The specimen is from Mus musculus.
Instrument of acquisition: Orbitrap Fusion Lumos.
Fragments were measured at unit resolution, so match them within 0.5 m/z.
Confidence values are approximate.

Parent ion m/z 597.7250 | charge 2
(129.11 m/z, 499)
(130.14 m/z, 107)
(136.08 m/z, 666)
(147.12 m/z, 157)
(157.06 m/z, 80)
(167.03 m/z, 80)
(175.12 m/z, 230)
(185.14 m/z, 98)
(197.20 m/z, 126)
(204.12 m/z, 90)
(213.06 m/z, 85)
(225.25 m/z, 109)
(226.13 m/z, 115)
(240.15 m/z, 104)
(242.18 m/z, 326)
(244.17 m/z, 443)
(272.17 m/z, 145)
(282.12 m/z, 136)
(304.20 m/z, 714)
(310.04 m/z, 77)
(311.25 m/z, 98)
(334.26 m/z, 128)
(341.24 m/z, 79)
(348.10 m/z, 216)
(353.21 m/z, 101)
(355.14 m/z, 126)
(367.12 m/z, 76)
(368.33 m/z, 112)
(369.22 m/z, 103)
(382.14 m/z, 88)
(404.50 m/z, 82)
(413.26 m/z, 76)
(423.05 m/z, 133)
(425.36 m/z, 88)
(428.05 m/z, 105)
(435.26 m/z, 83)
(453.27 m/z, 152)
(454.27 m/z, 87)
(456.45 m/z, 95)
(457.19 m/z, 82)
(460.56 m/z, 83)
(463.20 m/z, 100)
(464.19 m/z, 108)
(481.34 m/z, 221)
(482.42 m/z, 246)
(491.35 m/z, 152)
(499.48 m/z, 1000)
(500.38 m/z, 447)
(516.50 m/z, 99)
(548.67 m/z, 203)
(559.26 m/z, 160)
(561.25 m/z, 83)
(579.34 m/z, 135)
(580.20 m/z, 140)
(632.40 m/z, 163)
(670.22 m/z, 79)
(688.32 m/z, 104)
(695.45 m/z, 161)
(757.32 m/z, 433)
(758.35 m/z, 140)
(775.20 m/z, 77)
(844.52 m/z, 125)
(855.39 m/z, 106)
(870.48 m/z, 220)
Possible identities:
1. KLS[+79.9663]EAS[+79.9663]DER [0.99]
Calculated mass: 1193.4367 Da
Precursor error: -1.0 ppm
Matched intensity: 17%
Protein: Protein FAM91A1 (Fam91a1, Q3UVG3)
Order not shown by the fragments: K1-L2, S3-D7
Peak annotations: 175.12 (y1) | 304.20 (y2) | 242.18 (b2) | 157.06 (y1-H2O) | 559.26 (y5-H3PO4) | 688.32 (y6-H3PO4) | 855.39 (y7-H3PO4) | 225.25 (b2-NH3) | 311.25 (b3-H3PO4)